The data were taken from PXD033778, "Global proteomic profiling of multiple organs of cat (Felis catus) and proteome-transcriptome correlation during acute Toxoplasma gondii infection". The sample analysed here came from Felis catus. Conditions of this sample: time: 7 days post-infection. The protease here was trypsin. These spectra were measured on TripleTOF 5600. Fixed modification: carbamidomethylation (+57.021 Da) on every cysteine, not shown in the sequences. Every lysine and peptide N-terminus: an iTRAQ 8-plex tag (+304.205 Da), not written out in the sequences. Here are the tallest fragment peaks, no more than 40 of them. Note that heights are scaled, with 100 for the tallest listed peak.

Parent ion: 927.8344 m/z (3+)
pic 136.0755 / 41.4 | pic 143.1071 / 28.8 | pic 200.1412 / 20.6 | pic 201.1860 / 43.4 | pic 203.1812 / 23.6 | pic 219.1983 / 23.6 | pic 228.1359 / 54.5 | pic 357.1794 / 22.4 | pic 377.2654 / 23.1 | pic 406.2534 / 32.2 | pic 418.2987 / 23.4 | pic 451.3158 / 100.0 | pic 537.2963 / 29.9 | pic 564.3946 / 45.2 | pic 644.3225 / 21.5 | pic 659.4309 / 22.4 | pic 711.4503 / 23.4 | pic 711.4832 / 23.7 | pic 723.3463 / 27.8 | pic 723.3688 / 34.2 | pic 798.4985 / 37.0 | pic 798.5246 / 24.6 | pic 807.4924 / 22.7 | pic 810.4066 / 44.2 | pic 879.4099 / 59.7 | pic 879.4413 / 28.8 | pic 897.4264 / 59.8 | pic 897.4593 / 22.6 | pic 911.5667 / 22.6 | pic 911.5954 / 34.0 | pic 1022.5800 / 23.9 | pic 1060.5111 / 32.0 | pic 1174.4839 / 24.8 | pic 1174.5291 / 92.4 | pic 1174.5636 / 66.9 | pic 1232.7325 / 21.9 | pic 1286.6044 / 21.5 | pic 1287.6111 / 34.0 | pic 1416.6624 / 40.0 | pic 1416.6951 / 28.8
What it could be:
1. TMADSSYNLEVQNILSFLK (0.99)
PTMs: only the fixed ones
Chemical formula: C110[13C]14H201N29[15N]2O38S
Calculated monoisotopic mass: 2780.4880 Da
Mass error: -2.4 ppm
Intensity explained: 53%
Protein match: PH domain-containing protein (FERMT2, A0ABI7WSG6)
Position in protein: 490-508
Observed mass: 2780.481 Da
Residues the ladder does not order: A3-D4, V11-I14
Matched peaks:
pic 136.0755 / 41.4 immonium Y | pic 143.1071 / 28.8 n/a | pic 200.1412 / 20.6 n/a | pic 201.1860 / 43.4 n/a | pic 203.1812 / 23.6 n/a | pic 219.1983 / 23.6 n/a | pic 228.1359 / 54.5 n/a | pic 357.1794 / 22.4 n/a | pic 377.2654 / 23.1 n/a | pic 406.2534 / 32.2 b1 | pic 418.2987 / 23.4 n/a | pic 451.3158 / 100.0 y1 | pic 537.2963 / 29.9 b2 | pic 564.3946 / 45.2 y2 | pic 644.3225 / 21.5 n/a | pic 659.4309 / 22.4 n/a | pic 711.4503 / 23.4 n/a | pic 711.4832 / 23.7 y3 | pic 723.3463 / 27.8 n/a | pic 723.3688 / 34.2 b4 | pic 798.4985 / 37.0 y4 | pic 798.5246 / 24.6 n/a | pic 807.4924 / 22.7 n/a | pic 810.4066 / 44.2 b5 | pic 879.4099 / 59.7 b6-H2O | pic 879.4413 / 28.8 n/a | pic 897.4264 / 59.8 b6 | pic 897.4593 / 22.6 n/a | pic 911.5667 / 22.6 n/a | pic 911.5954 / 34.0 y5 | pic 1022.5800 / 23.9 n/a | pic 1060.5111 / 32.0 b7 | pic 1174.4839 / 24.8 n/a | pic 1174.5291 / 92.4 b8 | pic 1174.5636 / 66.9 n/a | pic 1232.7325 / 21.9 n/a | pic 1286.6044 / 21.5 n/a | pic 1287.6111 / 34.0 b9 | pic 1416.6624 / 40.0 b10 | pic 1416.6951 / 28.8 n/a